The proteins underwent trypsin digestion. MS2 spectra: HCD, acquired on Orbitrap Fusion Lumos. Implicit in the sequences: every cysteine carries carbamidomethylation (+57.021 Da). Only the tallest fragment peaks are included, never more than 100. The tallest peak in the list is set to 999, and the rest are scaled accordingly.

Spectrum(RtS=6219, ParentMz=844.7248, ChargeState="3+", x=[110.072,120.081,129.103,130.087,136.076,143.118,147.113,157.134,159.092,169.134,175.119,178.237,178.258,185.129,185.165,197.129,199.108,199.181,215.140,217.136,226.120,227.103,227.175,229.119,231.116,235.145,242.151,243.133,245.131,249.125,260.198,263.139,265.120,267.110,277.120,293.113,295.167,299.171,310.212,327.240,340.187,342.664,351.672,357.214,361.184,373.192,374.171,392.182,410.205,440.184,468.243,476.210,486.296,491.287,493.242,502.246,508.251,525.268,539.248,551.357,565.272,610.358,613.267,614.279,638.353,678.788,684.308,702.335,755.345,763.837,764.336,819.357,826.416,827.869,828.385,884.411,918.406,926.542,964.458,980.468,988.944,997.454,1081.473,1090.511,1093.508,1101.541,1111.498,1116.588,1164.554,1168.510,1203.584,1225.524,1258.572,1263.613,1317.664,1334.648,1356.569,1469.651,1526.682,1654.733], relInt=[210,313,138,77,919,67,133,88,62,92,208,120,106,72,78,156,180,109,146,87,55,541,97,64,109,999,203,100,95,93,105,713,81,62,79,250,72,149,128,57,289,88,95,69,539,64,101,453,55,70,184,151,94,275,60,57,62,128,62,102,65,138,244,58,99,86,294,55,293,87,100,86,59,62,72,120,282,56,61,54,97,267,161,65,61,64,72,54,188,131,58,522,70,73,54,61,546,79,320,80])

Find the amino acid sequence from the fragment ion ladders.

Neutral mass 2531.153 Da (precursor m/z 844.7248, 3+).

y series, read from the C-terminus, starting from water plus a proton (19.018):
y1 175.119: +156.101 = R
y 361.184: +186.065 = tentatively W, or A + D, or E + G, order unknown
y 476.210: +115.026 = D
y 613.267: +137.057 = H
y 684.308: +71.041 = A
y 755.345: +71.037 = A
y 918.406: +163.061 = Y
y 1081.473: +163.067 = Y
y 1168.510: +87.037 = S
y 1225.524: +57.014 = G
y 1356.569: +131.045 = M
y 1469.651: +113.082 = L/I
y 1526.682: +57.031 = G
y 1654.733: +128.051 = Q
Whole peptide (MH+) minus the last y ion: 877.43 = a gap of unknown composition

b-ion series, N-terminus onward, starting at 1.007 (a proton):
b2 263.139: +262.132 = tentatively V + Y, order unknown
b3 392.182: +129.043 = E
b4 539.248: +147.066 = F

Across the two ladders, b 539.248 to the complement of y 1654.733: 339.19 = a gap of unknown composition

These steps get as far as <gap 262.132>EF<gap 339.19>QGLMGSYYAAHD<gap 186.065>R, leaving the gaps open. Any L could be I.

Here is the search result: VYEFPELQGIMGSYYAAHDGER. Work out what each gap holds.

VY accounts for the 262.132 gap (calc. 262.132).
PEL accounts for the 339.19 gap (calc. 339.179).
GE accounts for the 186.065 gap (calc. 186.064).
Calculated mass 2531.143 Da; observed 2531.153 Da.

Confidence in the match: 99%
Fragment matches:
immonium H: 110.072
immonium F: 120.081
immonium Y: 136.076
y1: 175.119
internal PE-CO: 199.108
internal EL-CO: 215.140
internal PE: 227.103
a2: 235.145
internal LQ: 242.151
internal EL: 243.133
b2-H2O: 245.131
internal EF-CO: 249.125
b2: 263.139
internal YE-CO: 265.120
internal EF: 277.120
internal YE: 293.113
internal LQG: 299.171
internal PEL: 340.187
y3: 361.184
b3-H2O: 374.171
b3: 392.182
internal YEF: 440.184
internal PELQ: 468.243
y4: 476.210
internal PELQG: 525.268
b4: 539.248
y5: 613.267
internal PELQGI: 638.353
y12++: 678.788
y6: 684.308
y7: 755.345
y14++: 763.837
y14++ isotope: 764.336
y15-NH3++: 819.357
y15++: 827.869
y16++: 884.411
y8: 918.406
y18-NH3++: 988.944
y18++: 997.454
y9: 1081.473
y10: 1168.510
y11: 1225.524
y12: 1356.569
y13: 1469.651
y14: 1526.682
y15: 1654.733